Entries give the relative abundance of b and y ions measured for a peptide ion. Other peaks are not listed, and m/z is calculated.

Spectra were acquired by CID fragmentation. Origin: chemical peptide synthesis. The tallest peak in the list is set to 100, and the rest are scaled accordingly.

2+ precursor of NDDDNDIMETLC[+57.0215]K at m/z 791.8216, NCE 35
* 230.077 | 2 (b2)
* 307.143 | 15 (y2)
* 345.104 | 4 (b3)
* 420.228 | 12 (y3)
* 460.131 | 9 (b4)
* 521.275 | 55 (y4)
* 574.174 | 6 (b5)
* 650.318 | 54 (y5)
* 677.287 | 4 (y11++)
* 689.201 | 16 (b6)
* 734.800 | 8 (y12++)
* 781.358 | 100 (y6)
* 802.285 | 11 (b7)
* 894.442 | 30 (y7)
* 933.325 | 11 (b8)
* 1009.469 | 24 (y8)
* 1062.368 | 21 (b9)
* 1123.512 | 22 (y9)
* 1163.416 | 8 (b10)
* 1238.539 | 19 (y10)
* 1276.500 | 8 (b11)
* 1353.566 | 30 (y11)
* 1436.530 | 8 (b12)